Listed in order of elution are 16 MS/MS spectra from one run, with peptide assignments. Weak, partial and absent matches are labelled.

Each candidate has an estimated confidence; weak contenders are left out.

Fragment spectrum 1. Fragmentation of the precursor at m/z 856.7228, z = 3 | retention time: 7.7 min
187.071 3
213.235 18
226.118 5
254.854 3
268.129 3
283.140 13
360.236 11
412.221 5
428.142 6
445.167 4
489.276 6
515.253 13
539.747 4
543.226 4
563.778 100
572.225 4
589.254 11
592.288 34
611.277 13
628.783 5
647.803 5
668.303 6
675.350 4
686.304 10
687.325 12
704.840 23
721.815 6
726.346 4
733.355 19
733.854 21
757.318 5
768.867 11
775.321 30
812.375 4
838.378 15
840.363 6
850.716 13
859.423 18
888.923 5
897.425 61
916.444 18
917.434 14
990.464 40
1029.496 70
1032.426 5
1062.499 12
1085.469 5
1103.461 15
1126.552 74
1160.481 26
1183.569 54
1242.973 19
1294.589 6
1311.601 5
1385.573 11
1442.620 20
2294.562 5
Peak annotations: none made
Ranking: not identified

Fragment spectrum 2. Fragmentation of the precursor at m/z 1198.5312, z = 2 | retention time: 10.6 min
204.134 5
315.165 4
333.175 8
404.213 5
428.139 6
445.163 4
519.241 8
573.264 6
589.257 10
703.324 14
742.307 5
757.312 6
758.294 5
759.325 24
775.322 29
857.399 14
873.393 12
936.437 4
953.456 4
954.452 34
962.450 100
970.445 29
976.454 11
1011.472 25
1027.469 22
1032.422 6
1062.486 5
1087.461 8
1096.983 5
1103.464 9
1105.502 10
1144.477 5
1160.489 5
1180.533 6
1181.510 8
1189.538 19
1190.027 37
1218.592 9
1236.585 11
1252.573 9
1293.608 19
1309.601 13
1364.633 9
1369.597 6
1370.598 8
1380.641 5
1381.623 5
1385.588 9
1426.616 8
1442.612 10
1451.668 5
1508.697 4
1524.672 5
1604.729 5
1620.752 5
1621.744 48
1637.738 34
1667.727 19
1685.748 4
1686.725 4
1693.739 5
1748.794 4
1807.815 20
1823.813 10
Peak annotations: none made
Ranking: none found

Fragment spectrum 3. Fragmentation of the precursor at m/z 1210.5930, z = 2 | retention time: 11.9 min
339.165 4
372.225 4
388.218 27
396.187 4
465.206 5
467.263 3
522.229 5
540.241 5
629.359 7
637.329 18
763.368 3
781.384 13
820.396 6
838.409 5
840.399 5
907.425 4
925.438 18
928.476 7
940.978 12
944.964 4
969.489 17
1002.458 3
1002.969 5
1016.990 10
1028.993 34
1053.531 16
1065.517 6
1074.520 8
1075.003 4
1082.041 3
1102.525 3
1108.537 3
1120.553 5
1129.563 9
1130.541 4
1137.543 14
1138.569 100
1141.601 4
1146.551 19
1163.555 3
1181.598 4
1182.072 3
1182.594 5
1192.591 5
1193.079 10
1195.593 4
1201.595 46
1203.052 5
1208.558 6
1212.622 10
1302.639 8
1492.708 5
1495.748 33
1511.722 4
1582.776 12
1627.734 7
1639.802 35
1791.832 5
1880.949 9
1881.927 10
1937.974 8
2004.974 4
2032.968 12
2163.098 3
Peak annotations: internal-P[+15.9949]GPA (339.165), y4 (388.218), internal-P[+15.9949]GPAG (396.187), b6-H2O (465.206), internal-PAGP[+15.9949]K (467.263), b7-H2O (522.229), b7 (540.241), y7 (629.359), b9-H2O (763.368), b9 (781.384), y18++ (820.396), b10 (838.409), b11-H2O (907.425), b11 (925.438), y10 (928.476), y20++ (940.978), y21++ (969.489), b23++ (1016.990), y23++ (1053.531), y24++ (1082.041), y25-H2O++ (1129.563), b26++ (1137.543), y25++ (1138.569), y12 (1141.601), y26++ (1182.072), y13-NH3 (1195.593), p-H2O++ (1201.595), b14 (1208.558), y13 (1212.622), b17 (1492.708), y16 (1495.748), y17 (1582.776), y18 (1639.802), b20 (1791.832), y20 (1880.949), y21 (1937.974), a23 (2004.974), b23 (2032.968), y24 (2163.098)
Ranking: {"GSP[+15.9949]GPAGP[+15.9949]KGSPGEAGRP[+15.9949]GEAGLP[+15.9949]GAK": "moderate, 75%"}

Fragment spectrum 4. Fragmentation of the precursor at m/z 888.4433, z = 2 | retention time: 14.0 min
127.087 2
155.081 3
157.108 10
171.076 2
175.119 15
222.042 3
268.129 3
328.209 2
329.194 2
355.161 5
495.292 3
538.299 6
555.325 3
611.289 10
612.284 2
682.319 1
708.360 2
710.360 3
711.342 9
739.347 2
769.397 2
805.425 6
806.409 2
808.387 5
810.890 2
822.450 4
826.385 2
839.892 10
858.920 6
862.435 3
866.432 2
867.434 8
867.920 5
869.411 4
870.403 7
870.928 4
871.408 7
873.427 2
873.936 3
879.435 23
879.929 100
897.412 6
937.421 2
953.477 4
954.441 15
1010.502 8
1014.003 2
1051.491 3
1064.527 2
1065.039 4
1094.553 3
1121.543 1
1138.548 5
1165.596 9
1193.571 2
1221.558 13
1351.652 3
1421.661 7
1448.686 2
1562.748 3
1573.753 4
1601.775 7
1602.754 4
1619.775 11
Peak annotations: internal-GP-CO (127.087), internal-GP (155.081), y1-H2O (157.108), internal-P[+15.9949]G (171.076), y1 (175.119), internal-GPP[+15.9949] (268.129), y5-NH3 (538.299), y5 (555.325), b6 (611.289), b7 (682.319), y7-NH3 (708.360), b8 (739.347), y8-NH3 (805.425), y8 (822.450), b9 (826.385), y9-NH3 (862.435), p-H2O++ (879.435), p-NH3++ (879.929), b10 (897.412), b11-NH3 (937.421), b11 (954.441), b12 (1051.491), y12 (1094.553), y13 (1165.596), a14 (1193.571), b14 (1221.558), y15 (1351.652), y16-NH3 (1448.686), y17 (1562.748), b18 (1601.775), y18-NH3 (1602.754), y18 (1619.775)
Ranking: {"RGPNGEAGSAGPP[+15.9949]GPP[+15.9949]GLR": "moderate, 70%"}

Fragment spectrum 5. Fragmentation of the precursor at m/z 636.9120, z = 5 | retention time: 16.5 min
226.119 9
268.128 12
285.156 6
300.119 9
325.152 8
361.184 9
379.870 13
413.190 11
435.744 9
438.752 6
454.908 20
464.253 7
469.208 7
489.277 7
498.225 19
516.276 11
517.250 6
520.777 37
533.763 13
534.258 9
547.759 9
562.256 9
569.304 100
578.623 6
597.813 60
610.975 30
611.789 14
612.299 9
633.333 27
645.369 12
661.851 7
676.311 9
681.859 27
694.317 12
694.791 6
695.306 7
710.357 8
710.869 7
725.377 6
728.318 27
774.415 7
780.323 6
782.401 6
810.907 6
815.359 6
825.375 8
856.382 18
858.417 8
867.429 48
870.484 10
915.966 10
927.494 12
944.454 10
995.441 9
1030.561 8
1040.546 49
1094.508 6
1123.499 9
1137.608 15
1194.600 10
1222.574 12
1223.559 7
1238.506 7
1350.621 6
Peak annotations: internal-PQ (226.119), internal-GPP[+15.9949] (268.128), internal-QGV (285.156), internal-P[+15.9949]GE (300.119), internal-GGPP[+15.9949] (325.152), y3 (361.184), y11+++ (379.870), y8++ (435.744), y14+++ (454.908), y9++ (464.253), y4 (489.277), y10++ (520.777), b13++ (562.256), y11++ (569.304), y19+++ (578.623), y12++ (597.813), y20+++ (610.975), b14++ (611.789), y13++ (633.333), y6 (645.369), y14++ (681.859), y17++ (782.401), y18++ (810.907), b10 (856.382), y19-H2O++ (858.417), y19++ (867.429), y8 (870.484), y20++ (915.966), y9 (927.494), y21++ (944.454), y10 (1040.546), b13 (1123.499), y11 (1137.608), b14 (1222.574), b16 (1350.621)
Ranking: {"GAP[+15.9949]GEKGEGGPP[+15.9949]GVAGPP[+15.9949]GGSGPAGPP[+15.9949]GPQGVKGER": "weak, 55%"}

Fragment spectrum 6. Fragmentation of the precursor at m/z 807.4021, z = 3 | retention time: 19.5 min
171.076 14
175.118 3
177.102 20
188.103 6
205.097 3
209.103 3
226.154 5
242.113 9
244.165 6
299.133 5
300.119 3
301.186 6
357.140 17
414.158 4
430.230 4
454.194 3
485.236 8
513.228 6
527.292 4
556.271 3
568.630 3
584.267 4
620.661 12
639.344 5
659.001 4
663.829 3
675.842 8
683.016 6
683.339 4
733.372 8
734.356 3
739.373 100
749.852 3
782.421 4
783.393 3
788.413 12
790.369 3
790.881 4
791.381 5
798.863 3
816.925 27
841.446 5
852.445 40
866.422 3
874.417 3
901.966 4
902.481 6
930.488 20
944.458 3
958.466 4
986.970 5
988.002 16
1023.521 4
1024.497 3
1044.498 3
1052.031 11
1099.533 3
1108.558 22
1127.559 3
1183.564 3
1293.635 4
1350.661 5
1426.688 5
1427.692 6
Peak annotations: internal-P[+15.9949]G (171.076), a2 (177.102), b2 (205.097), y2-H2O (226.154), internal-P[+15.9949]GA (242.113), y2 (244.165), y3 (301.186), internal-P[+15.9949]GAD (357.140), internal-P[+15.9949]GADG (414.158), internal-P[+15.9949]GADGV (513.228), y7 (639.344), y15++ (675.842), y25+++ (739.373), y9 (783.393), y17++ (788.413), y18++ (816.925), y19++ (852.445), y21++ (930.488), y22++ (988.002), y23++ (1023.521), y24++ (1052.031), y25++ (1108.558)
Ranking: {"GFP[+15.9949]GADGVAGPKGPAGERGSP[+15.9949]GPAGPK": "moderate, 70%"}

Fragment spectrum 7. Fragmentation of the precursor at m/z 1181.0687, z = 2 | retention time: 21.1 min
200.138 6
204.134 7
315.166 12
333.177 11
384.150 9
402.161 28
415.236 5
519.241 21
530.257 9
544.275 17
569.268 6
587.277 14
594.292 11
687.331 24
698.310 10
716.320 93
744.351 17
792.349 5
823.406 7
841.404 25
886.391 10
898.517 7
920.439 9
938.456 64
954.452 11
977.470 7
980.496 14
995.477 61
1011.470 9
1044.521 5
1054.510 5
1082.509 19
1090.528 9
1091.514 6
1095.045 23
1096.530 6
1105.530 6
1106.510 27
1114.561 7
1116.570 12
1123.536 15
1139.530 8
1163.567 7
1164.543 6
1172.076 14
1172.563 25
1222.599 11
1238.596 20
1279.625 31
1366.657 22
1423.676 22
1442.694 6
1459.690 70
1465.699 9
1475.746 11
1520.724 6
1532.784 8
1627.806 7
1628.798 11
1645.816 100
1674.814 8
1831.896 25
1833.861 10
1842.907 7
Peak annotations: internal-AK (200.138), y2 (204.134), y3-H2O (315.166), y3 (333.177), b5-H2O (384.150), b5 (402.161), y5 (519.241), b6 (530.257), b7-H2O (569.268), b7 (587.277), y7 (687.331), b8-H2O (698.310), b8 (716.320), y8 (744.351), y18++ (823.406), y9 (841.404), b10 (886.391), y10-H2O (920.439), y10 (938.456), y11-H2O (977.470), y21++ (980.496), y11 (995.477), y23++ (1044.521), a12 (1054.510), b12 (1082.509), y24++ (1095.045), y12-H2O (1105.530), y12-NH3 (1106.510), y12 (1123.536), b13 (1139.530), p-NH3++ (1172.563), y13 (1222.599), b14 (1238.596), y14 (1279.625), b15 (1366.657), b16 (1423.676), y16 (1475.746), b17 (1520.724), y18-H2O (1627.806), y18-NH3 (1628.798), y18 (1645.816), b19 (1674.814), b21 (1842.907)
Ranking: {"GDTGAKGEP[+15.9949]GPVGVQGPPGPAGEEGK": "moderate, 75%"}

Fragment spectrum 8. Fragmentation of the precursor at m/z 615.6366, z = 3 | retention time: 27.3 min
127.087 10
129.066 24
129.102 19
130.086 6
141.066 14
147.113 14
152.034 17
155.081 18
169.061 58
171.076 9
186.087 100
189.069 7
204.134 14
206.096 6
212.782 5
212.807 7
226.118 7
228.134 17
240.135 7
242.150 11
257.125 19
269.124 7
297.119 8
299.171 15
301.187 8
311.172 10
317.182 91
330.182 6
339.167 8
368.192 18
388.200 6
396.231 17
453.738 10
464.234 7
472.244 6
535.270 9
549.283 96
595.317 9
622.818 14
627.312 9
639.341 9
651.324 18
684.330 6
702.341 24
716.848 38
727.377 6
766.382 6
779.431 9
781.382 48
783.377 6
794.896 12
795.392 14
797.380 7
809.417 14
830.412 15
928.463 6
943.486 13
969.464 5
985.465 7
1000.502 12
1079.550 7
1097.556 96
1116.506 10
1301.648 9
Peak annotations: internal-PG-CO (127.087), internal-AG (129.066), y1-H2O (129.102), y1-NH3 (130.086), y1 (147.113), internal-PG (155.081), b2-NH3 (169.061), internal-GP[+15.9949] (171.076), b2 (186.087), internal-MG (189.069), y2 (204.134), internal-AGV (228.134), internal-P[+15.9949]K (242.150), b3 (257.125), b4-NH3 (297.119), y3-H2O (299.171), y3 (317.182), y10++ (472.244), y12++ (549.283), y13++ (622.818), y7-H2O (627.312), y14++ (651.324), y8-H2O (684.330), y8 (702.341), y15++ (716.848), y16++ (766.382), y17++ (794.896), y17++ isotope (795.392), y18++ (830.412), y10 (943.486), y11 (1000.502), y12-H2O (1079.550), y12 (1097.556), y14 (1301.648)
Ranking: {"GQAGVMGFPGP[+15.9949]KGAAGEP[+15.9949]GK": "moderate, 75%"}

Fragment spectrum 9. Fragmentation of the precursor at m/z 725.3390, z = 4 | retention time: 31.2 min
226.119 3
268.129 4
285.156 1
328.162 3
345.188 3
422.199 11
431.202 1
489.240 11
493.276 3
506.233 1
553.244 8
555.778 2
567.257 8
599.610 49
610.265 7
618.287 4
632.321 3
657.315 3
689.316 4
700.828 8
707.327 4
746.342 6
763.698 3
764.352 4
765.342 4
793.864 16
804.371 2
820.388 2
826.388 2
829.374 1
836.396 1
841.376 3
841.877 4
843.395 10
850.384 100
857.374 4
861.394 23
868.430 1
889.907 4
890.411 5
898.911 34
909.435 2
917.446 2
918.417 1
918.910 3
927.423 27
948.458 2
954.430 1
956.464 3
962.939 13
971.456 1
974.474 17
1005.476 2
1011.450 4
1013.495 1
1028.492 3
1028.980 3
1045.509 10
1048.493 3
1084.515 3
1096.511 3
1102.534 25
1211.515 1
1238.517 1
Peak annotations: internal-AGP (226.119), b3 (268.129), y3-NH3 (328.162), y3 (345.188), b5 (422.199), y5 (489.240), internal-PPGLAG (493.276), b6 (553.244), y18+++ (567.257), y19+++ (599.610), b7 (610.265), y6 (618.287), y14++ (657.315), y7 (689.316), y15++ (700.828), y8 (746.342), y25+++ (763.698), y16++ (765.342), y17++ (793.864), b9 (804.371), y27+++ (826.388), y18-H2O++ (841.376), y18-NH3++ (841.877), y9 (843.395), y18++ (850.384), b10 (861.394), y19-H2O++ (889.907), y19-H2O++ isotope (890.411), y19++ (898.911), y20-H2O++ (918.417), y20-NH3++ (918.910), y20++ (927.423), y11-NH3 (954.430), b11-H2O (956.464), y21++ (962.939), y11 (971.456), b11 (974.474), b23++ (1028.492), b12 (1045.509), b13-H2O (1084.515), y24++ (1096.511), b13 (1102.534)
Ranking: {"GPP[+15.9949]GPMGPPGLAGPP[+15.9949]GESGREGAPGAEGSP[+15.9949]GR": "moderate, 65%"}

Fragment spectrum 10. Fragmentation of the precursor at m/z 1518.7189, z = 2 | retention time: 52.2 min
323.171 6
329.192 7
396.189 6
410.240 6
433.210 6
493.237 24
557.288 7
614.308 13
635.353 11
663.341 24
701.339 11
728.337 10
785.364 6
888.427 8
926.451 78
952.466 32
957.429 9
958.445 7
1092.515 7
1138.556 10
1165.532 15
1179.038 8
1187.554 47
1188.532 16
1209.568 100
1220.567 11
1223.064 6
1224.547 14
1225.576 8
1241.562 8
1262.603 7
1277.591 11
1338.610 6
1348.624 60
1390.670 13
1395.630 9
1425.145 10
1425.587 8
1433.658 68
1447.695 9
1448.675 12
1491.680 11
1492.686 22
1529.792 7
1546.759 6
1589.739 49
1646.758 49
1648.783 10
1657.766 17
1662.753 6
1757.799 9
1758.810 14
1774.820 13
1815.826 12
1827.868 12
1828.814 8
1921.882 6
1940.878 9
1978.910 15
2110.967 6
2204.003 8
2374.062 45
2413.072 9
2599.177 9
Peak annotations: b4-H2O (323.171), y3 (329.192), internal-P[+15.9949]GPQ (396.189), internal-P[+15.9949]GPPGA (493.237), y5 (557.288), y6 (614.308), a8 (635.353), b8 (663.341), y7 (701.339), y10 (926.451), y25-NH3++ (1179.038), y25++ (1187.554), y13 (1209.568), y26++ (1223.064), b14 (1262.603), y14 (1338.610), y29++ (1348.624), b15 (1390.670), y15 (1395.630), y31-NH3++ (1425.145), y31++ (1433.658), b16 (1447.695), y16 (1492.686), y17 (1589.739), y18 (1646.758), y19-NH3 (1757.799), y19-NH3 isotope (1758.810), y19 (1774.820), b20 (1827.868), y20 (1921.882), y21 (1978.910), b23 (2110.967), y23 (2204.003), y25 (2374.062), y28 (2599.177)
Ranking: {"GLP[+15.9949]GPPGAP[+15.9949]GPQGFQGPPGEPGEPGASGPMGPR": "moderate, 70%"}

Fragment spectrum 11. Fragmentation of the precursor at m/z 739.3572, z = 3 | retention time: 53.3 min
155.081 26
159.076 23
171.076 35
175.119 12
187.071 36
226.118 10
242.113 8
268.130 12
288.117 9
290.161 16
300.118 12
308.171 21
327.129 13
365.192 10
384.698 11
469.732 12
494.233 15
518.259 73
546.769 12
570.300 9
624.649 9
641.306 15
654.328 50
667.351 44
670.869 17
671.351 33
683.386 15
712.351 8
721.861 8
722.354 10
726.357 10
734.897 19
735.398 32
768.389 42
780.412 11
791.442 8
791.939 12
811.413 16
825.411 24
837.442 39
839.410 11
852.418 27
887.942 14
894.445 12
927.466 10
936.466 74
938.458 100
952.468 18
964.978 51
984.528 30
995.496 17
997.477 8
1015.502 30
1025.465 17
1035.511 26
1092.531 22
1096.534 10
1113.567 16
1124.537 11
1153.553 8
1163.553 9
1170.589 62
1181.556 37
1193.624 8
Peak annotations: internal-GP (155.081), a2 (159.076), internal-P[+15.9949]G (171.076), b2 (187.071), internal-GPA (226.118), internal-GPP[+15.9949] (268.130), b3 (288.117), internal-P[+15.9949]GE (300.118), b4-H2O (327.129), y8++ (384.698), y10++ (469.732), y11++ (518.259), y12++ (546.769), b8 (726.357), y8 (768.389), y9 (825.411), y18++ (852.418), y19++ (887.942), y20-H2O++ (927.466), y20++ (936.466), y10 (938.458), y21++ (964.978), y22++ (1015.502), b11 (1025.465), y11 (1035.511), y12 (1092.531), a12 (1096.534), b12 (1124.537), a13 (1153.553), b13-H2O (1163.553), b13 (1181.556)
Ranking: {"GETGPAGRP[+15.9949]GEVGPP[+15.9949]GPP[+15.9949]GPAGEK": "moderate, 65%"}

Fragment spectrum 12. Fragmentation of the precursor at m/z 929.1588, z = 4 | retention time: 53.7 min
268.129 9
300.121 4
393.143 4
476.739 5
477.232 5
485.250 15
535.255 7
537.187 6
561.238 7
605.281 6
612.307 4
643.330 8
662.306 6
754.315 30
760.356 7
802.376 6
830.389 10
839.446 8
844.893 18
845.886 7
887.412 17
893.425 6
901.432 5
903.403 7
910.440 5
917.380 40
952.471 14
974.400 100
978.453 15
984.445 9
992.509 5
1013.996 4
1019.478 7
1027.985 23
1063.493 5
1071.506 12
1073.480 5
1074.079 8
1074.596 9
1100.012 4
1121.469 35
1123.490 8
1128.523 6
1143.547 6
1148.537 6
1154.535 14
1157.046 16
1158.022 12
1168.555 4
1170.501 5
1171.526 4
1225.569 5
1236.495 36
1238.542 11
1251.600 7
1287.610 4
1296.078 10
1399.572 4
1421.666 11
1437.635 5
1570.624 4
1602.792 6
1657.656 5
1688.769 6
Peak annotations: internal-GPP[+15.9949] (268.129), internal-GGYD (393.143), y3 (485.250), internal-PP[+15.9949]GPP[+15.9949]G (535.255), y9-H2O++ (561.238), b6 (605.281), b7 (662.306), y6-H2O (754.315), b9 (830.389), b19++ (844.893), b10 (887.412), b20++ (893.425), y7-H2O (917.380), y8-H2O (974.400), b11 (984.445), b24++ (1063.493), y9-H2O (1121.469), b13 (1154.535), y10-H2O (1236.495), b14 (1251.600), y11-H2O (1399.572), b16 (1421.666), y14-H2O (1570.624), y15-H2O (1657.656), b19 (1688.769)
Ranking: {"GPQGHQGPAGPP[+15.9949]GPP[+15.9949]GPP[+15.9949]GPPGVSGGGYDFGYDGDFYR": "very weak, 30%"}

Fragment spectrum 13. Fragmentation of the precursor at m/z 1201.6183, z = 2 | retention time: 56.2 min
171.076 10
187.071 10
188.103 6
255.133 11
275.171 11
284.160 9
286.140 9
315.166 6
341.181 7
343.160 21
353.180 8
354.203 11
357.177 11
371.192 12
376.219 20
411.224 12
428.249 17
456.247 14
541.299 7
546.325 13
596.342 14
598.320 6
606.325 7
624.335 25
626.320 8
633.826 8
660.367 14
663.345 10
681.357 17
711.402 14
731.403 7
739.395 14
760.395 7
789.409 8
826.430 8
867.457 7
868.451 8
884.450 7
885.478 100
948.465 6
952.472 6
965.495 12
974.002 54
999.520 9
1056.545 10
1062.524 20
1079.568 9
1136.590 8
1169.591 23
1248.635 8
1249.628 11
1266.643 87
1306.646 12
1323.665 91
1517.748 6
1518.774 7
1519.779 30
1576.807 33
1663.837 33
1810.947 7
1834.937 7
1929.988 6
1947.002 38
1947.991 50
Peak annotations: internal-P[+15.9949]G (171.076), b2 (187.071), y3 (275.171), internal-GLP[+15.9949] (284.160), b3 (286.140), a4 (315.166), internal-GLP[+15.9949]G (341.181), b4 (343.160), internal-P[+15.9949]GLS (371.192), y4 (376.219), a5 (428.249), b5 (456.247), y6 (546.325), a7 (598.320), b7 (626.320), y14++ (633.826), y7 (660.367), a8 (711.402), y8 (731.403), b8 (739.395), y17++ (760.395), b9 (826.430), y10-NH3 (868.451), y10 (885.478), y22-NH3++ (965.495), y22++ (974.002), y11 (999.520), y12 (1056.545), b12 (1079.568), b13 (1136.590), y13 (1169.591), y14-H2O (1248.635), y14-NH3 (1249.628), y14 (1266.643), y15-NH3 (1306.646), y15 (1323.665), b17 (1517.748), y17 (1519.779), y18 (1576.807), y19 (1663.837), y22 (1947.002), y22 isotope (1947.991)
Ranking: {"GEVGLP[+15.9949]GLSGPVGPP[+15.9949]GNPGANGLTGAK": "moderate, 75%"}

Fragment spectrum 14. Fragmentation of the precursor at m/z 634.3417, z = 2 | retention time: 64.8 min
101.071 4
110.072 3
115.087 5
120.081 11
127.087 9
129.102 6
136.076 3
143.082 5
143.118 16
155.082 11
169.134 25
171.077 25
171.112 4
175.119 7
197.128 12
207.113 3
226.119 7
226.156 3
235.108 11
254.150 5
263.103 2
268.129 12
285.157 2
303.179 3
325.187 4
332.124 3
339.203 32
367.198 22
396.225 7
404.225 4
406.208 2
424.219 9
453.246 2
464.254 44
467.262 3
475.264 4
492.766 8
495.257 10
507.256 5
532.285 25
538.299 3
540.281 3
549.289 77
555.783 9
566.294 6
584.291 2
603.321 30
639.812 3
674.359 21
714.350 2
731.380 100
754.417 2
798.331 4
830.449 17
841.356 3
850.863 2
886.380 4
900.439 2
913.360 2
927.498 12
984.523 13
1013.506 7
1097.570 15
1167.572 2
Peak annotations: internal-AA-CO (115.087), internal-GP-CO (127.087), internal-AA (143.082), a2 (143.118), internal-GP (155.082), internal-PV-CO (169.134), internal-P[+15.9949]G (171.077), b2 (171.112), y1 (175.119), internal-PV (197.128), internal-GPV (254.150), internal-P[+15.9949]GP (268.129), y3 (303.179), internal-PVGA (325.187), internal-P[+15.9949]GPV (367.198), internal-PVGAA (396.225), y4 (404.225), internal-P[+15.9949]GPVG (424.219), internal-PVGAAG (453.246), y11++ (464.254), y5 (475.264), y12++ (492.766), internal-P[+15.9949]GPVGA (495.257), y6 (532.285), y13-H2O++ (540.281), y13++ (549.289), y7 (603.321), y8 (674.359), y9-NH3 (714.350), y9 (731.380), y10 (830.449), y11 (927.498), y12 (984.523), y13 (1097.570)
Ranking: {"GIP[+15.9949]GPVGAAGATGAR": "strong, 90%"}
Molecular formula: C53H90N18O18
Intensity explained: 79%
Source protein: Collagen alpha-2(I) chain (COL1A2, P08123)
Order not fixed by the main ion series: G1-I2, G13-A14

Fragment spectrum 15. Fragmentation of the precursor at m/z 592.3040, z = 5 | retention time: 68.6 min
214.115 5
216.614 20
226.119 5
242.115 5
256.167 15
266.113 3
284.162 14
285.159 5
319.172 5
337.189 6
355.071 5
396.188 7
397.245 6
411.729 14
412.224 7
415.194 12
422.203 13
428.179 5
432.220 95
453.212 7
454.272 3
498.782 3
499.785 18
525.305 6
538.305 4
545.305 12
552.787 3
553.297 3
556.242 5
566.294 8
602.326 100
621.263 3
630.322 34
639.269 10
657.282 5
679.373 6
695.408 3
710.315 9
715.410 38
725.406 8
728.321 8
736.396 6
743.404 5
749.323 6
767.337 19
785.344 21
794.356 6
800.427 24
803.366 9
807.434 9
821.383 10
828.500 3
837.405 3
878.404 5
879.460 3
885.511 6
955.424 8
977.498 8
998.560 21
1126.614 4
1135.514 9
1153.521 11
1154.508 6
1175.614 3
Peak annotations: a3 (214.115), y4++ (216.614), internal-PQ (226.119), b3 (242.115), internal-P[+15.9949]GI (284.162), y3 (319.172), internal-P[+15.9949]GPQ (396.188), internal-P[+15.9949]GIL (397.245), y4-NH3 (415.194), b5 (428.179), y4 (432.220), internal-P[+15.9949]GPQG (453.212), y10++ (499.785), y5 (545.305), b7 (556.242), internal-P[+15.9949]GPQGL (566.294), y6 (602.326), b8-H2O (639.269), b8 (657.282), b9-H2O (710.315), y7 (715.410), b9 (728.321), b10-H2O (767.337), b10 (785.344), y8 (828.500), y9 (885.511), y10 (998.560), y12 (1126.614), b14-H2O (1135.514), b14 (1153.521)
Ranking: {"GPSGEAGTAGPP[+15.9949]GTP[+15.9949]GPQGLLGAP[+15.9949]GILGLP[+15.9949]GSR": "moderate, 65%"}

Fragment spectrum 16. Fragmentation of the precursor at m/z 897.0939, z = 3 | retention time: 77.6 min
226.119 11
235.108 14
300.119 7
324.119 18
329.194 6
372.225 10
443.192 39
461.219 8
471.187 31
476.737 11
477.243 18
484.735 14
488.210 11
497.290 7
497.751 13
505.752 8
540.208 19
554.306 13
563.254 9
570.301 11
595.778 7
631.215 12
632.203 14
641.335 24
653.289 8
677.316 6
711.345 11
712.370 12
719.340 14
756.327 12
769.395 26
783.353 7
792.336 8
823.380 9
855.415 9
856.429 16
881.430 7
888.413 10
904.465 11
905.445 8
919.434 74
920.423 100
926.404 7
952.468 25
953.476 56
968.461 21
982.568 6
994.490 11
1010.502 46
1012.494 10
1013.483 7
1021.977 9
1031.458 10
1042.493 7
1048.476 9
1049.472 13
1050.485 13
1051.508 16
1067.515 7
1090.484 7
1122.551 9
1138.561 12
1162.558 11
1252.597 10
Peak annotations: internal-GPA (226.119), internal-P[+15.9949]GE (300.119), y3 (329.194), y11++ (477.243), y5 (497.290), y12++ (505.752), y6 (554.306), y7 (641.335), y8 (712.370), y16++ (719.340), y9 (769.395), y10 (856.429), y20++ (888.413), y11 (953.476), y12 (1010.502), y23++ (1021.977), y24++ (1050.485), y13 (1138.561), y26-NH3++ (1162.558), b14 (1252.597)
Ranking: {"GFSGLQGPP[+15.9949]GPPGSP[+15.9949]GEQGPSGASGPAGPR": "very weak, 25%", "GFSGLQGPPGPP[+15.9949]GSP[+15.9949]GEQGPSGASGPAGPR": "very weak, 5%"}

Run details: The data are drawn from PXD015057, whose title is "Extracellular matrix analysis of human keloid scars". The sample material stems from Homo sapiens. Sample conditions: material: dermis (de-epithelialized skin); extract: 4 M guanidine hydrochloride (integral ECM fraction). The proteins were cleaved with trypsin. Measured on Q Exactive.